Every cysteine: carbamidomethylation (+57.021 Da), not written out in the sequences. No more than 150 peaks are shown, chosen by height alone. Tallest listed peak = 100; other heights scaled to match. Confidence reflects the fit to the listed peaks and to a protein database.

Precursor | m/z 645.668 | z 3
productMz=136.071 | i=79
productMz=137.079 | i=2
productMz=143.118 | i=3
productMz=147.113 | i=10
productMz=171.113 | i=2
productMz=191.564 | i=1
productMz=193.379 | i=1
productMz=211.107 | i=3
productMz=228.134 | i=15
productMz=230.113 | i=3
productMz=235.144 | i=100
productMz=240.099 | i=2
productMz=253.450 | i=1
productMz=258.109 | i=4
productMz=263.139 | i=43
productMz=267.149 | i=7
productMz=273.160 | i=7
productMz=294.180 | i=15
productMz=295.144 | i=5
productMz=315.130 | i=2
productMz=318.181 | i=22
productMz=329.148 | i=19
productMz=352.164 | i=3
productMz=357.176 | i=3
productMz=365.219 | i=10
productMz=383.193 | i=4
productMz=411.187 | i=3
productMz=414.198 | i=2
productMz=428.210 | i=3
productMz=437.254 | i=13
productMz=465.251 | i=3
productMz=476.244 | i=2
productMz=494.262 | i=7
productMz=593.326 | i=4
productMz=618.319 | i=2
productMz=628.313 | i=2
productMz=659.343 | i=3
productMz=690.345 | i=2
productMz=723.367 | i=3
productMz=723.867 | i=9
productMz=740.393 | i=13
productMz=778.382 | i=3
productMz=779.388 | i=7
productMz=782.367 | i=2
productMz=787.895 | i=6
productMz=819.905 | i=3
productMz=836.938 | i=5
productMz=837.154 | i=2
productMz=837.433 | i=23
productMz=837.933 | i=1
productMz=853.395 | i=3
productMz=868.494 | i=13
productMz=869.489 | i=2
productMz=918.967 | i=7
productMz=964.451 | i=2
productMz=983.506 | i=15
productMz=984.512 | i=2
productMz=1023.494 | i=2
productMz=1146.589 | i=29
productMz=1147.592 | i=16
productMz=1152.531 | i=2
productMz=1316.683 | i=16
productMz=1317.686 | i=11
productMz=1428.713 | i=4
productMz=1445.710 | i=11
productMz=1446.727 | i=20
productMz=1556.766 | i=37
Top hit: VYVQEGIYDKFVEAFK
Estimated confidence: very strong, 99%
Runners-up: n/a
Modifications: none
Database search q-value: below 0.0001
Species: Sordaria macrospora
Observed mass: 1933.982 Da
Peak assignments:
143.12  internal GI-CO
147.11  y1
171.11  internal GI
228.13  internal VQ
230.11  internal QE-CO
235.14  a2
240.10  internal QE-H2O
258.11  internal QE
263.14  b2
294.18  y2
315.13  internal QEG
357.18  internal VQE
365.22  y3
414.20  internal VQEG
476.24  y4-H2O
494.26  y4
593.33  y5
723.37  y12 2+
740.39  y6
778.38  y13-H2O 2+
836.94  y14 2+
868.49  y7
869.49  y7 M+1
983.51  y8
984.51  y8 M+1
1146.59  y9
1147.59  y9 M+1
1316.68  y11
1317.69  y11 M+1
1428.71  y12-NH3
1445.71  y12
1556.77  y13-NH3

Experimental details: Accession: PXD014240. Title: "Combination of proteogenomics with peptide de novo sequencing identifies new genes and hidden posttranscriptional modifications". The sample under study is from Sordaria macrospora. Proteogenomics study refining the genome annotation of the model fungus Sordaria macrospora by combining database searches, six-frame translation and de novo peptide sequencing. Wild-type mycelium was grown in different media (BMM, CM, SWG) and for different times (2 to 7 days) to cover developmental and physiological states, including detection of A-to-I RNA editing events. The sample: strain: R19027 (wild type); genotype: wild type; genome: PRJNA391581; material: mycelium; time: 7 days; medium: BMM liquid medium; method: trypsin digestion, pH 8. Enzymatic digestion was performed using trypsin.